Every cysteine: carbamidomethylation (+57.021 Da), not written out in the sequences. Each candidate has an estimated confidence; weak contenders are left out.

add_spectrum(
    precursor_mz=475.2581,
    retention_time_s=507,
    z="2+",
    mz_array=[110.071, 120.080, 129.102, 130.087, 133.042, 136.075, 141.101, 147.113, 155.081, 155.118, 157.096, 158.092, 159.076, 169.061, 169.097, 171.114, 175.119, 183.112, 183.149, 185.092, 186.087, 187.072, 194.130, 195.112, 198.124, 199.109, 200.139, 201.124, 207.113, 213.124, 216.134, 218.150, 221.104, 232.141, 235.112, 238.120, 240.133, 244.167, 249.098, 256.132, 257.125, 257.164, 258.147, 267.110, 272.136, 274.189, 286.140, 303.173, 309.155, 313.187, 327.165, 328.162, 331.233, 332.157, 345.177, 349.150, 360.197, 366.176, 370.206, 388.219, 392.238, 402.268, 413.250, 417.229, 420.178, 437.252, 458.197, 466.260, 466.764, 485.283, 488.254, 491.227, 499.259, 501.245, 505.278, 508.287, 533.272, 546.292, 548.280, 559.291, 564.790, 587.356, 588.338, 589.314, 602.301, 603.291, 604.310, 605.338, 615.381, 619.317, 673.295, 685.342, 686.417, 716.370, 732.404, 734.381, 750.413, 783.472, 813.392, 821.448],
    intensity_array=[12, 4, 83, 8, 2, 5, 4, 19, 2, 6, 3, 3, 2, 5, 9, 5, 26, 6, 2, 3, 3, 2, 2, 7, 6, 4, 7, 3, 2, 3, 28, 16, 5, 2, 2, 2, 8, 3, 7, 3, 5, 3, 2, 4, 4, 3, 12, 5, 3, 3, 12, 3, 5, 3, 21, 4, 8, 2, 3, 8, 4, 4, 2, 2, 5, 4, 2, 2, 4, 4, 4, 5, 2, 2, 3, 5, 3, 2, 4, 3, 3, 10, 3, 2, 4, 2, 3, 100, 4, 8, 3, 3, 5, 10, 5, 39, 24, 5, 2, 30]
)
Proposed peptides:
1) SKEPAYVR | 0.99
PTMs: none
Chemical formula: C42H68N12O13
Calculated mass: 948.5029 Da
Intensity explained: 36%
Protein: Unconventional myosin-Ic (MYO1C, Q27966)
Fragment assignments: 136.075: imm(Y) | 158.092: y1-17 | 175.119: y1 | 198.124: b2-18 | 199.109: b2-17 | 216.134: b2 | 257.164: y2-17 | 274.189: y2 | 303.173: y5(2+) | 327.165: b3-18 | 345.177: b3 | 437.252: y3 | 508.287: y4 | 605.338: y5 | 716.370: y6-18 | 734.381: y6

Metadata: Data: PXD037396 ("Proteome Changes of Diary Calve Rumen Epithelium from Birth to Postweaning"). Species of origin: Bos taurus. The enzyme used for digestion was trypsin. Mass spectrometer: Q Exactive HF. Fragmentation method: HCD.